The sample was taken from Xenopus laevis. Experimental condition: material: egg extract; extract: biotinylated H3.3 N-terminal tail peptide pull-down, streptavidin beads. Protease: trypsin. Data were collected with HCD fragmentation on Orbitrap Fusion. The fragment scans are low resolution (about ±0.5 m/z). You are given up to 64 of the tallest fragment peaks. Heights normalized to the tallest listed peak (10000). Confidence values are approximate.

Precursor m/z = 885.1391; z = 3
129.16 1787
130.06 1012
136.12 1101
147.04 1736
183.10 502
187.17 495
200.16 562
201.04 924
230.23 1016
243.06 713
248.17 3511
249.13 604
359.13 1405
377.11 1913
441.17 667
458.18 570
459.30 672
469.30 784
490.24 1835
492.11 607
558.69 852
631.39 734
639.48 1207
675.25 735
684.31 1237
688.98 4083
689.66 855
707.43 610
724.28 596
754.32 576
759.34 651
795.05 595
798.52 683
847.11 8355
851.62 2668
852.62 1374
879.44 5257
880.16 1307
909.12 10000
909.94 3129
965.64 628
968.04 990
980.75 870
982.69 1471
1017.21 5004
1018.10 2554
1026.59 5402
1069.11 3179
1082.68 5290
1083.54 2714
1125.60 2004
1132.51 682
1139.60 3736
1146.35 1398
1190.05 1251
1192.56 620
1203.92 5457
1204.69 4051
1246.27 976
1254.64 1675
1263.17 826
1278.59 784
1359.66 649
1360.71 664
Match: DLPRIEGRPGATLPPMDFSILETK (prob. 0.90)
Mods: none
Chemical formula: C118H193N31O36S
Precursor mass error: +0.4 ppm
Matched intensity: 62%
Bond coverage: 13 of 23
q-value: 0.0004
From protein: Pyruvate carboxylase (LOC108715122, A0A1L8GCZ4)
Protein positions: 970-993
Stretches of unproven order: L2-E6, G7-R8, P9-L13
Peak assignments: 147.04 y1; 248.17 y2; 377.11 y3; 490.24 y4; 1083.54 y9; 639.48 y11^2; 965.64 y18^2; 847.11 y23^3; 724.28 b6; 469.30 b8^2; 688.98 b13^2; 851.62 b16^2; 909.12 b17^2; 982.69 b18^2; 684.31 b19^3; 1082.68 b20^2; 1139.60 b21^2; 1203.92 b22^2; 1254.64 b23^2; 129.16 y1-H2O; 359.13 y3-H2O; 707.43 b6-NH3; 1359.66 b13-NH3; 1017.21 b19-H2O^2; 201.04 a2; 879.44 precursor-H2O^3; 1360.71 b13-NH3 13C